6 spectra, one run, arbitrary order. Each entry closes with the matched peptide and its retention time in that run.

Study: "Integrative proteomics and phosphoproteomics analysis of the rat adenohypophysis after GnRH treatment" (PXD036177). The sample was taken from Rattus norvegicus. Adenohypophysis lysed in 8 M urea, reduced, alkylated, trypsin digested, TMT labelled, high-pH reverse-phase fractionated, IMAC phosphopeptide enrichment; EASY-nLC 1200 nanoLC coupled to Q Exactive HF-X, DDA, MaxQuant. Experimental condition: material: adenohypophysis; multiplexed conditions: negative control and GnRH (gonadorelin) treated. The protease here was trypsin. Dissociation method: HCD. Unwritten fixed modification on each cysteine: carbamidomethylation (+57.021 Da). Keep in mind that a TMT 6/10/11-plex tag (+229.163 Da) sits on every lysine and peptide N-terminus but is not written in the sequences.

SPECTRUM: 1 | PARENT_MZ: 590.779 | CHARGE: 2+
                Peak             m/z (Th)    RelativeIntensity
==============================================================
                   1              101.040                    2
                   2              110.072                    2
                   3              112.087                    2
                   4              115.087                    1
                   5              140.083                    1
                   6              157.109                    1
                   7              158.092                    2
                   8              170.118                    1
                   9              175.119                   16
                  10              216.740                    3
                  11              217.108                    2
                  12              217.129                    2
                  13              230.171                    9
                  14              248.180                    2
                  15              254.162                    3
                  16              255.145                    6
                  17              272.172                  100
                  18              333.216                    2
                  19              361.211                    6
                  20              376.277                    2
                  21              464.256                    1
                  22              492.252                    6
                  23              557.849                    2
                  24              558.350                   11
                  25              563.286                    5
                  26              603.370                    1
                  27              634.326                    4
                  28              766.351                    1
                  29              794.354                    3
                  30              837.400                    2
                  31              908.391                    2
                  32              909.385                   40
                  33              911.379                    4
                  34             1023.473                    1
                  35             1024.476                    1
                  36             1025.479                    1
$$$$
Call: MMAACDPR (near certain, 99%)
Assigned peaks: 112.09 is immonium R-NH3, 157.11 is y1-H2O+, 158.09 is y1-NH3+, 175.12 is y1+, 230.17 is whole tag, 254.16 is y2-H2O+, 255.15 is y2-NH3+, 272.17 is y2+, 333.22 is a1+, 361.21 is b1+, 464.26 is a2+, 492.25 is b2+, 563.29 is b3+, 634.33 is b4+, 794.35 is b5+, 909.39 is b6+
Elution time: 20.0 minutes

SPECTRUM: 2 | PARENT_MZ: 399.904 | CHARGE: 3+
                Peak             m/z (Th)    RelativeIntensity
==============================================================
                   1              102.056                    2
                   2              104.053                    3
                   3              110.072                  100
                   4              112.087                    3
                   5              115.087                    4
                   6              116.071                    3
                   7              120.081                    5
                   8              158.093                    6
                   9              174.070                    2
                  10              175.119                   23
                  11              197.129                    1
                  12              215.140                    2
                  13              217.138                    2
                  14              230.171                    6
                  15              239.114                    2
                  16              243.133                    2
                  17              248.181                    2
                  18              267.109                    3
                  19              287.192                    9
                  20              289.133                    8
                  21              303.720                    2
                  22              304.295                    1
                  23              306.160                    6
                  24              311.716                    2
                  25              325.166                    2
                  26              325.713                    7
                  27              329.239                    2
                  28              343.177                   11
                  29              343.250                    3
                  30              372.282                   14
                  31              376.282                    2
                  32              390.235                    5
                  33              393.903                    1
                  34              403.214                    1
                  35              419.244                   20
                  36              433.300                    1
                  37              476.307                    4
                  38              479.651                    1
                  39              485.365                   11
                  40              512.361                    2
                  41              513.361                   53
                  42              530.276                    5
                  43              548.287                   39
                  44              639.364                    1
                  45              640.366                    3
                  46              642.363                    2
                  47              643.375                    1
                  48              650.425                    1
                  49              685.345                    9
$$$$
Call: GLLHEIMR (near certain, 99%)
Assigned peaks: 102.06 is immonium E, 104.05 is immonium M, 110.07 is immonium H, 112.09 is immonium R-NH3, 158.09 is y1-NH3+, 175.12 is y1+, 215.14 is internal EI-CO, 230.17 is whole tag, 239.11 is internal HE-CO, 243.13 is internal EI, 267.11 is internal HE, 287.19 is b1+, 289.13 is y2-NH3+, 306.16 is y2+, 325.71 is b4++, 343.18 is y5++, 372.28 is a2+, 390.24 is b5++, 393.90 is p-H2O+++, 419.24 is y3+, 485.37 is a3+, 513.36 is b3+, 530.28 is y4-H2O+, 548.29 is y4+, 650.43 is b4+, 685.35 is y5+
Elution time: 35.8 minutes

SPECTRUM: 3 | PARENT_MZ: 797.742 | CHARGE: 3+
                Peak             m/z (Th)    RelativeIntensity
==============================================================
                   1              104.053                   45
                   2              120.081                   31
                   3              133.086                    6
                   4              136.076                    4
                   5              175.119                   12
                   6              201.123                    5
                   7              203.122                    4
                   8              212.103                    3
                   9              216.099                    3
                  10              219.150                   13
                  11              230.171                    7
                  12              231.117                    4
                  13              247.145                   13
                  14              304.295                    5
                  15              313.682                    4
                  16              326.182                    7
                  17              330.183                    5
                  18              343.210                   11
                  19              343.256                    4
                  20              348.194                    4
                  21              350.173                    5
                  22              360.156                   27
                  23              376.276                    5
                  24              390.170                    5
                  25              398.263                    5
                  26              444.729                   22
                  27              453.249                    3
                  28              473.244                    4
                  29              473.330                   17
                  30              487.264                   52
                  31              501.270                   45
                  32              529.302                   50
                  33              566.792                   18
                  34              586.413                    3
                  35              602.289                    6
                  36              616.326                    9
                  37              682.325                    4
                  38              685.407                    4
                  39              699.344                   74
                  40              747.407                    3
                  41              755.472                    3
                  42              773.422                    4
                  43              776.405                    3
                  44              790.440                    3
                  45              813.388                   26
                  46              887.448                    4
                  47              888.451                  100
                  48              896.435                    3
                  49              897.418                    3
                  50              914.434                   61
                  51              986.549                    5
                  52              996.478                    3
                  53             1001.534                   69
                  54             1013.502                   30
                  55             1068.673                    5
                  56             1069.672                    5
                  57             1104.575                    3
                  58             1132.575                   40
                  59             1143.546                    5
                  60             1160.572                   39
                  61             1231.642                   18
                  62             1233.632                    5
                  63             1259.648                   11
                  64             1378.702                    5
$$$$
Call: PAMPFDLMVFVTNPDGSPAR (near certain, 99%)
Assigned peaks: 104.05 is immonium M, 120.08 is immonium F, 175.12 is y1+, 201.12 is internal VT, 203.12 is internal MV-CO, 212.10 is internal NP, 216.10 is internal TN, 219.15 is internal VF-CO, 230.17 is whole tag, 231.12 is internal MV, 247.15 is internal VF, 326.18 is y3-NH3+, 330.18 is internal FVT-H2O, 343.21 is y3+, 348.19 is internal FVT, 350.17 is y7++, 360.16 is internal PFD, 398.26 is b2+, 473.24 is internal PFDL, 487.26 is y5+, 529.30 is b3+, 602.29 is y6+, 699.34 is y7+, 773.42 is b5+, 813.39 is y8+, 888.45 is b6+, 914.43 is y9+, 996.48 is y10-NH3+, 1001.53 is b7+, 1013.50 is y10+, 1104.58 is a8+, 1132.58 is b8+, 1143.55 is y11-NH3+, 1160.57 is y11+, 1231.64 is b9+, 1259.65 is y12+, 1378.70 is b10+
Elution time: 56.6 minutes

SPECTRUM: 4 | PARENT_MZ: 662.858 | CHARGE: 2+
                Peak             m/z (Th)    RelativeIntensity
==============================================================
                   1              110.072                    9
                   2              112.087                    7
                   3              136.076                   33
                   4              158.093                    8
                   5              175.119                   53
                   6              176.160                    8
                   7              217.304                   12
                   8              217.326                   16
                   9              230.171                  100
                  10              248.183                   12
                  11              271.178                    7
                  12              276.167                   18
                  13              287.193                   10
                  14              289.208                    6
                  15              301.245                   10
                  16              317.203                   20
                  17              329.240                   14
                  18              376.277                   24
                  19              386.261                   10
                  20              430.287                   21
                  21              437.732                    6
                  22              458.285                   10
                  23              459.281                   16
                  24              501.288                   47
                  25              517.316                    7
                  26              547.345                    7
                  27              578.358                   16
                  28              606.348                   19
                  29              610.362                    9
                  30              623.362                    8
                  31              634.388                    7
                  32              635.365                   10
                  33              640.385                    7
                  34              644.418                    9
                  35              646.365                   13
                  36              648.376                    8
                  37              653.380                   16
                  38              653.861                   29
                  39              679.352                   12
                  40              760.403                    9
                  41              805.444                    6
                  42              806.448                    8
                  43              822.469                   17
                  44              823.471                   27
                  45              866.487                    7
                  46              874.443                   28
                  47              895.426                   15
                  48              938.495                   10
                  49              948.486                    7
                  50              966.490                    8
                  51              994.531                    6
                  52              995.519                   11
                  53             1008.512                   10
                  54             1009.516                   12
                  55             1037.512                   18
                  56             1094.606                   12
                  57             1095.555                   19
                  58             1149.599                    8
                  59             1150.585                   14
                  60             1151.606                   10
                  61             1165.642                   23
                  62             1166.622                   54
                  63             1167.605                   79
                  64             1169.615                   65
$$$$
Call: SISENNYIR (near certain, 99%)
Assigned peaks: 112.09 is immonium R-NH3, 136.08 is immonium Y, 158.09 is y1-NH3+, 175.12 is y1+, 230.17 is whole tag, 271.18 is y2-NH3+, 289.21 is a1+, 317.20 is b1+, 430.29 is b2+, 517.32 is b3+, 646.37 is b4+, 679.35 is y5+, 760.40 is b5+, 874.44 is b6+, 895.43 is y7+, 1008.51 is y8+, 1009.52 is a7+, 1037.51 is b7+, 1150.59 is b8+
Elution time: 25.0 minutes

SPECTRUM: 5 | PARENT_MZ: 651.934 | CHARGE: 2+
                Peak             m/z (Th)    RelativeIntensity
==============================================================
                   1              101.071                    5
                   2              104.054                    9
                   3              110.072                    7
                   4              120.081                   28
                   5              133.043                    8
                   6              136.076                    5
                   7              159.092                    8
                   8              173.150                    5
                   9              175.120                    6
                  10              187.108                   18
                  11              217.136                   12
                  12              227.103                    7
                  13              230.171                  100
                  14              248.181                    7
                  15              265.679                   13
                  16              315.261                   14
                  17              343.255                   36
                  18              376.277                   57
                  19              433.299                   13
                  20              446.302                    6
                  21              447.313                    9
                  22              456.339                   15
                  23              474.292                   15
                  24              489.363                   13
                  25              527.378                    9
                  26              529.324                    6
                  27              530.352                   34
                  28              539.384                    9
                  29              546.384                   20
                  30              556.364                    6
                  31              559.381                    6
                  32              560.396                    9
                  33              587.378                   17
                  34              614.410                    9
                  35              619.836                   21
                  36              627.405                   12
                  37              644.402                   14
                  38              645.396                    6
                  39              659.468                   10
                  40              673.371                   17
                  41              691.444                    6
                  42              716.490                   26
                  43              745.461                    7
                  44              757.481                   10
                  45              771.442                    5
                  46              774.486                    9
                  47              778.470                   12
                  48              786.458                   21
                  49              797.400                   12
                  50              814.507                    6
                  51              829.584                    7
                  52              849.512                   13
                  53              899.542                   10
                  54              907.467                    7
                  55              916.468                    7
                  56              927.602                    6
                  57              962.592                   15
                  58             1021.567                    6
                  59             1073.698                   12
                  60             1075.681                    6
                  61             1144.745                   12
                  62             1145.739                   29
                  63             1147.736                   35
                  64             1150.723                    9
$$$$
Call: PFLGIGLK (near certain, 99%)
Assigned peaks: 120.08 is immonium F, 230.17 is whole tag, 376.28 is y1+, 446.30 is a2+, 474.29 is b2+, 489.36 is y2+, 546.38 is y3+, 559.38 is a3+, 587.38 is b3+, 644.40 is b4+, 659.47 is y4+, 716.49 is y5+, 757.48 is b5+, 814.51 is b6+, 829.58 is y6+, 927.60 is b7+
Elution time: 48.9 minutes

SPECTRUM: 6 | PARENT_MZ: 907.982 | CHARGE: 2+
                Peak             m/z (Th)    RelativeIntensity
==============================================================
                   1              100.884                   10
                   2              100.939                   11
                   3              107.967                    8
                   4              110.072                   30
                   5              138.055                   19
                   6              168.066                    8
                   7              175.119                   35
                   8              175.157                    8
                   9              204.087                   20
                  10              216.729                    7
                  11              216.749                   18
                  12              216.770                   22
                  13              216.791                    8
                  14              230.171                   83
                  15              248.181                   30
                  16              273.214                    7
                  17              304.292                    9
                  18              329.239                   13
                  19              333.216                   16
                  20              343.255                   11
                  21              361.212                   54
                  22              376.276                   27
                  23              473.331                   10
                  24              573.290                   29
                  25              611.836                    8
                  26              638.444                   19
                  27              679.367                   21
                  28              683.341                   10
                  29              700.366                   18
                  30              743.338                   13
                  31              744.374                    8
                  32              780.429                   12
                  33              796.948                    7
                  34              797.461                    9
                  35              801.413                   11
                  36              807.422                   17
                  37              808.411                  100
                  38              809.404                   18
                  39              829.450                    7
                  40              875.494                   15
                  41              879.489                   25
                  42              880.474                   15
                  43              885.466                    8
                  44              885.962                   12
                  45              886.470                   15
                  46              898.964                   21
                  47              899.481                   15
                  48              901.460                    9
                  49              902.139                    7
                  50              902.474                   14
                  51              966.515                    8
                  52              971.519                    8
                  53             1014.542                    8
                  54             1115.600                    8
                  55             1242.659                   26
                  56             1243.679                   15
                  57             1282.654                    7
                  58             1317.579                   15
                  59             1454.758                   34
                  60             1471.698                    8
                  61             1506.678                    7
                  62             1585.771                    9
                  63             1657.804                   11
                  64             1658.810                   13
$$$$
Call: MPDGTLGLTPPTTER (near certain, 99%)
Assigned peaks: 175.12 is y1+, 230.17 is whole tag, 333.22 is a1+, 361.21 is b1+, 573.29 is b3+, 683.34 is y6-NH3+, 700.37 is y6+, 801.41 is y7+, 898.96 is p-H2O++, 899.48 is p-NH3++, 901.46 is b7+, 971.52 is y9+, 1014.54 is b8+, 1115.60 is b9+, 1242.66 is y12+, 1454.76 is y14+
Elution time: 42.1 minutes